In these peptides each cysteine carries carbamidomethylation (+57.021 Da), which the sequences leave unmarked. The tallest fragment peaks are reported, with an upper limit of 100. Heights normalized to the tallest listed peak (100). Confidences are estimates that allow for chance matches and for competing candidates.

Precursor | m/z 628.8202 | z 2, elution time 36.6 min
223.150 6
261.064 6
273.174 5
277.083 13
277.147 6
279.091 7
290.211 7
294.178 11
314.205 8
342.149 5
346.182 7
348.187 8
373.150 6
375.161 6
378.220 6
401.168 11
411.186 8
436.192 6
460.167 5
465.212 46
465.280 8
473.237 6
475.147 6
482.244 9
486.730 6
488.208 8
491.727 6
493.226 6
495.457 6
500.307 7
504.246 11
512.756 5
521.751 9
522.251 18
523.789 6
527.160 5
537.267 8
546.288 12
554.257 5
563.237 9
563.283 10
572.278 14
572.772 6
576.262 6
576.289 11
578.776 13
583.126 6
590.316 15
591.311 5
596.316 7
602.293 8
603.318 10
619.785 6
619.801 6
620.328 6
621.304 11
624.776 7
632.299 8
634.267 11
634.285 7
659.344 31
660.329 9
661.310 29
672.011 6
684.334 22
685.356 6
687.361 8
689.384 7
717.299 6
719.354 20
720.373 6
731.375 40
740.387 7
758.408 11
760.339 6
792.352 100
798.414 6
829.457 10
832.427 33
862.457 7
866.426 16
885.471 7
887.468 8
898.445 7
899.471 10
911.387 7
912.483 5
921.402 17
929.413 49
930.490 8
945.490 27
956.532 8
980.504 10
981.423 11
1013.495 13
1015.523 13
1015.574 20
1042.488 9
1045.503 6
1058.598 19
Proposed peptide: LTIHMDEELR
How sure: confident, 99%
Modifications: none; Molecular formula: C53H89N15O18S; Mass error: +2.2 ppm; Matched intensity: 26%; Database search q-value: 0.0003; Measured neutral mass: 1255.626 Da; Residues whose order the peaks leave open: E7-R10
Fragment ions: 465.21: y7^2+ | 465.28: b4 | 512.76: y8-H2O^2+ | 521.75: y8^2+ | 546.29: y4 | 572.28: y9^2+ | 596.32: b5 | 619.80: precursor-H2O^2+ | 661.31: y5 | 792.35: y6 | 911.39: y7-H2O | 929.41: y7 | 1042.49: y8

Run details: Organism(s): Homo sapiens. Enzyme: trypsin. Spectra were acquired on autoflex.